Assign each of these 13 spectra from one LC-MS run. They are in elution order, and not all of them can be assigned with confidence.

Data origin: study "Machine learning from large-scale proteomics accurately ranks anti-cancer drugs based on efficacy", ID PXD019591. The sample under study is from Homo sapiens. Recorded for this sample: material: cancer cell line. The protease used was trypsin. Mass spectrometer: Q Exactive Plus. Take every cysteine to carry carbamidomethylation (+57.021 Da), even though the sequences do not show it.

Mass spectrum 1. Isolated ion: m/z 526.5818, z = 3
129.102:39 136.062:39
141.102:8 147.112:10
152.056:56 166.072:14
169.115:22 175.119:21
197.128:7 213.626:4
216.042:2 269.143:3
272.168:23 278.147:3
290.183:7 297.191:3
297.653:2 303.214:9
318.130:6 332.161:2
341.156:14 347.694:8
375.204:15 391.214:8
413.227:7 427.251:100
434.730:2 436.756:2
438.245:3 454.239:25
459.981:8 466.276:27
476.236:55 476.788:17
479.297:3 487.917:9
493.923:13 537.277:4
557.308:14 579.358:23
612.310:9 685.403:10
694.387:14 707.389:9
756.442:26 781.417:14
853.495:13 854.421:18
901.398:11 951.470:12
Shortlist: {"RDS(+79.97)LTGSSDLYKR": 0.95, "RDSLT(+79.97)GSSDLYKR": 0.05}
The fragments leave the site open.
Elemental formula: C62H105N20O26P
Calculated monoisotopic mass: 1576.7247 Da
Precursor mass error: -0.7 ppm
From protein: Pumilio homolog 1 (PUM1, Q14671)
Ions assigned (top candidate):
175.12  y1
303.21  y2
466.28  y3
579.36  y4
290.18  y4++
694.39  y5
347.69  y5++
781.42  y6
391.21  y6++
434.73  y7++
341.16  b3-H3PO4
454.24  b4-H3PO4
278.15  b5-H3PO4++
318.13  b5-H2O++
612.31  b6-H3PO4
901.40  b9-H3PO4
493.92  precursor-H3PO4+++

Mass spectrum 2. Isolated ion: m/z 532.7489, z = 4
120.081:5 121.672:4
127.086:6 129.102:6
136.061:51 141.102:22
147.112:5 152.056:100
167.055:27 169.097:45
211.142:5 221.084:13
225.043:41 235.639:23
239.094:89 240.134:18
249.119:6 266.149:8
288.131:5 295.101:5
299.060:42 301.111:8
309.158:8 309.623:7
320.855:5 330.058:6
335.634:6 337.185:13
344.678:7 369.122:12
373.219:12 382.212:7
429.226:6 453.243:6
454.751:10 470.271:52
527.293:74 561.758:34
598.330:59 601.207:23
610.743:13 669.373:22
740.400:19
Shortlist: {"QRS(+79.97)PS(+79.97)PAPAPAPAAAAGPPTR": 0.90}
Elemental formula: C85H140N28O32P2
Calculated monoisotopic mass: 2126.9664 Da
Precursor mass error: +0.1 ppm
From protein: Splicing factor, arginine/serine-rich 19 (SCAF1, Q9H7N4)
Ions assigned:
373.22  y3
470.27  y4
235.64  y4++
527.29  y5
598.33  y6
669.37  y7
740.40  y8
454.75  y10++
610.74  b11++
453.24  y4-NH3
309.62  b5-H3PO4++
561.76  b11-H3PO4++
240.13  internal APA
266.15  internal PAP
337.19  internal PAPA

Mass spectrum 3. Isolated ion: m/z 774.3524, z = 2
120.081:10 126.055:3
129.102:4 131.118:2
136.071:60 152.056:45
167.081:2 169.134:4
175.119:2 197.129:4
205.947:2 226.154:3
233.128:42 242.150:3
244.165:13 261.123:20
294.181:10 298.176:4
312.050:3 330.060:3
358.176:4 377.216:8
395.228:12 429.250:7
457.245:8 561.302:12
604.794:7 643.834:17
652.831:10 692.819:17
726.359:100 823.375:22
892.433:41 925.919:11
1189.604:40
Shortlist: {"YPPVTPS(+79.97)PPCQPK": 0.85, "YPPVT(+79.97)PSPPCQPK": 0.10}
The fragments leave the site open.
Elemental formula: C67H103N16O22PS
Calculated monoisotopic mass: 1546.6891 Da
Precursor mass error: +0.7 ppm
Ions assigned (top candidate):
244.17  y2
726.36  y6
692.82  y12++
261.12  b2
358.18  b3
457.25  b4
129.10  y1-H2O
226.15  y2-H2O
892.43  y8-H3PO4
1189.60  y11-H3PO4
643.83  y12-H3PO4++
233.13  a2
429.25  a4
169.13  internal PV-CO
197.13  internal PV
294.18  internal PPV
298.18  internal PVT
395.23  internal PPVT

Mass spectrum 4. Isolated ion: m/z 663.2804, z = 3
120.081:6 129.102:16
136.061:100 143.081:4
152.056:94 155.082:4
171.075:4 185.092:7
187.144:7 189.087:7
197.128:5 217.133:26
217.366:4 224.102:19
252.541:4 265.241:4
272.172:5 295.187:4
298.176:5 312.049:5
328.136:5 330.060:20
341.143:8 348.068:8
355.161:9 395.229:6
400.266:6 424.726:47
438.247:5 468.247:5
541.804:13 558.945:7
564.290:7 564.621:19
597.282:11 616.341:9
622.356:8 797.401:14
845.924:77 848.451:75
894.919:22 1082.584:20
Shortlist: {"SQDADS(+79.97)PGSSGAPENLTFK": 0.30, "S(+79.97)QDADSPGSSGAPENLTFK": 0.10, "SQDADSPGSS(+79.97)GAPENLTFK": 0.10, "SQDADSPGS(+79.97)SGAPENLTFK": 0.05}
The fragments leave the site open.
Ions assigned (top candidate):
395.23  y3
622.36  y5
848.45  y7
424.73  y7++
129.10  y1-H2O
120.08  imm(F)

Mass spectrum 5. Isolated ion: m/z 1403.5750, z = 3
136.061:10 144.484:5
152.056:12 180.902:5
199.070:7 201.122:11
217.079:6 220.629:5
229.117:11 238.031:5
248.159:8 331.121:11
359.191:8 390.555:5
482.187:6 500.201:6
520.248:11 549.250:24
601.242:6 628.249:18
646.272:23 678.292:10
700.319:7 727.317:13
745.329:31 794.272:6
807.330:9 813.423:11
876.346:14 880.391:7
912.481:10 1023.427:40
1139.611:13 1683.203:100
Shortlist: {"VESSENVPSPTHPPVVINAADDDEDDDDQFS(+79.97)EEGDETK": 0.55}
Ions assigned:
248.16  y2
549.25  y5
678.29  y6
807.33  y7
229.12  b2
646.27  b6
745.33  b7
359.19  y3-H2O
876.35  y8-H3PO4
1023.43  y9-H3PO4
628.25  b6-H2O
727.32  b7-H2O
201.12  a2
199.07  internal ES-H2O
217.08  internal ES
331.12  internal SEN
520.25  internal PSPTH

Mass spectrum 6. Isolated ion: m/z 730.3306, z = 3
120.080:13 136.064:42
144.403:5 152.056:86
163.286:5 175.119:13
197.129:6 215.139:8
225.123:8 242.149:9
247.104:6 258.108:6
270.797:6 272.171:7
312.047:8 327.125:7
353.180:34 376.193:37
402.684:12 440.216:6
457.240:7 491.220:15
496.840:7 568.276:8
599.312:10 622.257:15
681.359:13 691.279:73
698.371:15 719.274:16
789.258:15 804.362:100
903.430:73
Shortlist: {"ELQSQISDTSVVLS(+79.97)MDNSR": 0.90}
Elemental formula: C85H146N25O38PS
Calculated monoisotopic mass: 2187.9719 Da
Precursor mass error: -0.9 ppm
Ions assigned:
175.12  y1
376.19  y3
491.22  y4
622.26  y5
789.26  y6
691.28  y6-H3PO4
804.36  y7-H3PO4
402.68  y7-H3PO4++
903.43  y8-H3PO4
225.12  b2-H2O
353.18  b3-H2O
440.22  b4-H2O
568.28  b5-H2O
681.36  b6-H2O
215.14  a2
242.15  internal LQ
457.24  internal LQSQ

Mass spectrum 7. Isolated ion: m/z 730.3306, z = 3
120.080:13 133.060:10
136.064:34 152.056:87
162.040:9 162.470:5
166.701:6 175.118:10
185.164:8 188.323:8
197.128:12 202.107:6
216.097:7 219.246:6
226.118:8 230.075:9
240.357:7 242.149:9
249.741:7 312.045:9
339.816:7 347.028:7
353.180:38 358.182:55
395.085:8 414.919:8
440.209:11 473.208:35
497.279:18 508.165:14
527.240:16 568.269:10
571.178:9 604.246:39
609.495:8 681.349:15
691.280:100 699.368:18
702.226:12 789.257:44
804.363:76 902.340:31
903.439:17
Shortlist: {"ELQSQISDTSVVLSMDNS(+79.97)R": 0.90}
Elemental formula: C85H146N25O38PS
Calculated monoisotopic mass: 2187.9719 Da
Precursor mass error: -0.9 ppm
Ions assigned:
175.12  y1
702.23  y5
789.26  y6
902.34  y7
699.37  b6
358.18  y3-H3PO4
473.21  y4-H3PO4
604.25  y5-H3PO4
691.28  y6-H3PO4
804.36  y7-H3PO4
903.44  y8-H3PO4
353.18  b3-H2O
440.21  b4-H2O
568.27  b5-H2O
681.35  b6-H2O
216.10  internal QS
230.08  internal DN
242.15  internal LQ

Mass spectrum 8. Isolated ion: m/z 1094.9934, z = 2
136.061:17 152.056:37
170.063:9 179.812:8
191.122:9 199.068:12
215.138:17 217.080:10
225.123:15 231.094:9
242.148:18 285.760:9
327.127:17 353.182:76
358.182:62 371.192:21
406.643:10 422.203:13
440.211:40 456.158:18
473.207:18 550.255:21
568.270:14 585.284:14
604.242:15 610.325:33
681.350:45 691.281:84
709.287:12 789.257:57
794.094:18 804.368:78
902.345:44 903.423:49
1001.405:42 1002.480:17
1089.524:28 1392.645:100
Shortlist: {"ELQSQISDTSVVLSMDNS(+79.97)R": 0.99}
Elemental formula: C85H146N25O38PS
Calculated monoisotopic mass: 2187.9719 Da
Precursor mass error: +0.2 ppm
Ions assigned:
456.16  y3
789.26  y6
902.35  y7
1001.41  y8
371.19  b3
1002.48  b9
1089.52  b10
358.18  y3-H3PO4
473.21  y4-H3PO4
604.24  y5-H3PO4
691.28  y6-H3PO4
804.37  y7-H3PO4
903.42  y8-H3PO4
1392.65  y13-H3PO4
225.12  b2-H2O
353.18  b3-H2O
440.21  b4-H2O
568.27  b5-H2O
681.35  b6-H2O
215.14  a2
217.08  internal DT
242.15  internal LQ

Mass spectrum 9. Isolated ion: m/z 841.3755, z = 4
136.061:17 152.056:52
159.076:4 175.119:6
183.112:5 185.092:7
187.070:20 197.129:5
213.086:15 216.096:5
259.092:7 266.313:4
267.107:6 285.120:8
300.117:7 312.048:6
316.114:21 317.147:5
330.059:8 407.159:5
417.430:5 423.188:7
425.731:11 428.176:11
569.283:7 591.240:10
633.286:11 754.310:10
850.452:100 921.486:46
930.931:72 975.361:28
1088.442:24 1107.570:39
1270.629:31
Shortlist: {"LRSY(+79.97)EDMIGEEVPSDQYYWAPLAQHER": 0.65, "LRS(+79.97)YEDMIGEEVPSDQYYWAPLAQHER": 0.25}
The fragments leave the site open.
From protein: Catenin delta-1 (CTNND1, O60716)
Ions assigned (top candidate):
175.12  y1
569.28  y4
850.45  y7
425.73  y7++
921.49  y8
1107.57  y9
1270.63  y10
930.93  y15++
975.36  b7
1088.44  b8
159.08  internal GE-CO
185.09  internal PS
187.07  internal GE
197.13  internal VP
259.09  internal EE
267.11  internal HE
300.12  internal PSD
316.11  internal GEE
428.18  internal PSDQ
591.24  internal PSDQY

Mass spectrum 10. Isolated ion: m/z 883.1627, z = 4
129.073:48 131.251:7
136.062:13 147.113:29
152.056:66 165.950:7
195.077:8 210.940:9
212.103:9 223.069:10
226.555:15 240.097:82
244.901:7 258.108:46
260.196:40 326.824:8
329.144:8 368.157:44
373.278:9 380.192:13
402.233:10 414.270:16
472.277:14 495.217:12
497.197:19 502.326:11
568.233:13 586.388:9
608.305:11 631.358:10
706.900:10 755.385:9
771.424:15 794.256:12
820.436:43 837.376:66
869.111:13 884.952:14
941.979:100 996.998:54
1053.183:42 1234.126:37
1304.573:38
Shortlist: {"EQQEAIEHIDEVQNEIDRLNEQAS(+79.97)EEILK": 0.90}
Elemental formula: C144H234N41O60P
Calculated monoisotopic mass: 3528.6257 Da
Precursor mass error: -1.1 ppm
From protein: Protein SET (SET, Q01105)
Ions assigned:
147.11  y1
260.20  y2
373.28  y3
502.33  y4
631.36  y5
258.11  b2
771.42  y7-H3PO4
820.44  y14-H3PO4++
884.95  y15-H3PO4++
941.98  y16-H3PO4++
1234.13  y21-H3PO4++
240.10  b2-H2O
368.16  b3-H2O
497.20  b4-H2O
568.23  b5-H2O
1304.57  b11-H2O
329.14  internal QEA
380.19  internal IEH
495.22  internal EHID

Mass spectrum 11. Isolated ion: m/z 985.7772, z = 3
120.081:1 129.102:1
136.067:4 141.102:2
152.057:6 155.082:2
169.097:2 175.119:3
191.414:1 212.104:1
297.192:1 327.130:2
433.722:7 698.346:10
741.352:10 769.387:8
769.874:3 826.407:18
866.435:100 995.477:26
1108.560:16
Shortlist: {"LGPGGLDDRYS(+79.97)LVS(+79.97)EQLEPAATSTYR": 0.30, "LGPGGLDDRY(+79.97)SLVS(+79.97)EQLEPAATSTYR": 0.15, "LGPGGLDDRY(+79.97)S(+79.97)LVSEQLEPAATSTYR": 0.15}
The fragments leave the site open.
Ions assigned (top candidate):
175.12  y1
698.35  y6
769.39  y7
866.44  y8
433.72  y8++
995.48  y9
1108.56  y10
141.10  internal PA-CO
155.08  internal GP
169.10  internal PA
212.10  internal GPG

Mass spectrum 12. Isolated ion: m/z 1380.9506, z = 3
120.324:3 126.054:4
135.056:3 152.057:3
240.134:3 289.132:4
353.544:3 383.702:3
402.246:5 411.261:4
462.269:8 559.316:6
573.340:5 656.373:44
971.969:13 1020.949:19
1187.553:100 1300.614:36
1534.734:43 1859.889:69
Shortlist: {"AAPPPPALT(+79.97)PDSQTVDSSCKT(+79.97)PEVSFLPEEATEEAGVR": 0.20, "AAPPPPALTPDS(+79.97)QTVDSSCKT(+79.97)PEVSFLPEEATEEAGVR": 0.05, "AAPPPPALTPDSQTVDS(+79.97)SCKT(+79.97)PEVSFLPEEATEEAGVR": 0.05, "AAPPPPALTPDSQTVDSS(+79.97)CKT(+79.97)PEVSFLPEEATEEAGVR": 0.05}
The fragments leave the site open.
Ions assigned (top candidate):
402.25  y4
1187.55  y11
1534.73  y14
1859.89  y17
1020.95  y18++
240.13  b3
971.97  y18-H3PO4++
289.13  internal CK
573.34  internal PPPPAL

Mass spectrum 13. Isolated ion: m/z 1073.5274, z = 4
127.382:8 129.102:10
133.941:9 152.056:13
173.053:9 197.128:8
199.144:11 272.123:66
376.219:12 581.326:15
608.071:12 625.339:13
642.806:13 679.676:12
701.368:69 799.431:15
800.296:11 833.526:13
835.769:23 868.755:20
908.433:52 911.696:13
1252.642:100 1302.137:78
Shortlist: {"DGVLTLANNVT(+79.97)PAKDVPPLSETEAT(+79.97)PVPIKDMEIAQTQK": 0.30, "DGVLTLANNVT(+79.97)PAKDVPPLS(+79.97)ETEATPVPIKDMEIAQTQK": 0.10, "DGVLT(+79.97)LANNVTPAKDVPPLSETEAT(+79.97)PVPIKDMEIAQTQK": 0.05, "DGVLTLANNVT(+79.97)PAKDVPPLSET(+79.97)EATPVPIKDMEIAQTQK": 0.05}
The fragments leave the site open.
Ions assigned (top candidate):
376.22  y3
701.37  y12++
799.43  y14++
1302.14  y23++
173.05  b2
272.12  b3
129.10  y1-H2O
581.33  b6-H2O
197.13  internal VP